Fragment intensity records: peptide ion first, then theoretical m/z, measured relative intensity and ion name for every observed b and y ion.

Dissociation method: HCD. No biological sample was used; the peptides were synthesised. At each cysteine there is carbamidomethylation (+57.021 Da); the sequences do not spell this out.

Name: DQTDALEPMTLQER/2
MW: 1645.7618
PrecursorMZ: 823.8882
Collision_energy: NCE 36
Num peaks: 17
175.119 10 y1
244.093 24 b2
304.162 3 y2
345.140 5 b3
432.220 5 y3
460.167 5 b4
531.205 6 b5
545.304 4 y4
644.289 1 b6
646.352 5 y5
777.392 3 y6
874.445 100 y7
1003.488 33 y8
1116.572 18 y9
1187.609 11 y10
1302.636 8 y11
1403.683 5 y12

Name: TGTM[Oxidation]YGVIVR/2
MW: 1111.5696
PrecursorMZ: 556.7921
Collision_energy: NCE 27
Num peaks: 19
159.076 14 b2
175.119 17 y1
260.124 16 b3
274.187 15 y2
387.271 31 y3
407.159 14 b4
427.234 22 y7^2
477.758 36 y8^2
486.340 12 y4
543.361 91 y5
570.223 7 b5
627.244 1 b6
706.425 100 y6
726.313 3 b7
839.397 2 b8
853.460 33 y7
938.465 1 b9
954.508 7 y8
1011.529 4 y9

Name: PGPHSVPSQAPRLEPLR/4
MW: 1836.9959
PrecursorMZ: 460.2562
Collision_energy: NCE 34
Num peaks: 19
155.081 3 b2
175.119 13 y1
195.100 9 b4^2
238.616 15 b5^2
288.150 2 b6^2
385.256 11 y3
389.193 10 b4
421.910 11 y11^3
440.772 8 y7^2
476.225 10 b5
476.290 9 y8^2
514.298 1 y4
529.630 1 y14^3
540.320 14 y9^2
583.836 42 y10^2
627.382 2 y5
632.362 100 y11^2
681.896 3 y12^2
725.412 5 y13^2

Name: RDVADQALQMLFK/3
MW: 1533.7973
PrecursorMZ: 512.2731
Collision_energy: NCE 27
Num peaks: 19
147.113 38 y1
279.138 17 b5^2
294.181 32 y2
343.167 32 b6^2
371.204 28 b3
378.685 24 b7^2
390.228 18 y6^2
407.265 14 y3
435.227 8 b8^2
442.241 51 b4
538.306 42 y4
557.268 83 b5
564.777 6 b10^2
666.364 88 y5
685.326 92 b6
756.363 100 b7
779.448 99 y6
850.486 61 y7
869.448 14 b8

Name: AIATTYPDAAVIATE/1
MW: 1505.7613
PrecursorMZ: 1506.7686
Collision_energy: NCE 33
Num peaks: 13
185.128 100 b2
249.108 33 y2
256.166 100 b3
320.145 8 y3
357.213 58 b4
433.229 17 y4
458.261 38 b5
621.324 71 b6
833.404 12 b8
886.452 71 y9
904.441 21 b9
975.478 29 b10
1074.547 8 b11

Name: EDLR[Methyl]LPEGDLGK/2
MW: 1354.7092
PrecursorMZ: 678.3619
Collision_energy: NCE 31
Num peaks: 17
147.113 12 y1
204.134 31 y2
317.218 33 y3
432.245 1 y4
489.267 7 y5
520.256 3 b9^2
528.278 3 b4
556.327 100 y10^2
613.841 4 y11^2
641.362 5 b5
715.362 9 y7
828.446 4 y8
867.457 7 b7
924.479 2 b8
1039.505 48 b9
1152.589 16 b10
1209.611 11 b11

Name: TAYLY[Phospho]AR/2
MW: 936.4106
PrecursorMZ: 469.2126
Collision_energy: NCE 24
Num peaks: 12
173.092 38 b2
175.119 1 y1
246.156 3 y2
301.639 1 y4^2
336.155 13 b3
383.170 55 y5^2
418.689 3 y6^2
449.239 1 b4
489.186 39 y3
602.270 49 y4
765.333 100 y5
836.370 7 y6

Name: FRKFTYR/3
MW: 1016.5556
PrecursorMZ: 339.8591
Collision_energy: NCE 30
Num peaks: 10
175.119 45 y1
216.640 7 b3^2
290.174 18 b4^2
304.177 27 b2
338.182 72 y2
432.272 52 b3
435.751 22 y6^2
439.230 100 y3
586.298 20 y4
714.393 7 y5

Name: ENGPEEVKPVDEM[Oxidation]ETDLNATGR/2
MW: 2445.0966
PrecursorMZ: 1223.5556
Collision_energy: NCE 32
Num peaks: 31
175.119 9 y1
232.140 10 y2
301.114 4 b3
333.188 13 y3
404.225 14 y4
518.268 15 y5
527.210 8 b5
631.352 73 y6
656.252 26 b6
746.379 9 y7
755.321 31 b7
782.351 8 y14^2
846.399 22 y15^2
847.427 19 y8
883.416 13 b8
895.933 4 y16^2
960.454 5 y17^2
976.469 12 y9
1073.502 6 y19^2
1079.537 6 b10
1102.013 12 y20^2
1123.505 5 y10
1159.034 6 y21^2
1194.564 18 b11
1252.547 22 y11
1367.574 13 y12
1563.696 100 y14
1691.791 23 y15
1790.859 5 y16
1815.759 4 b16
1919.901 4 y17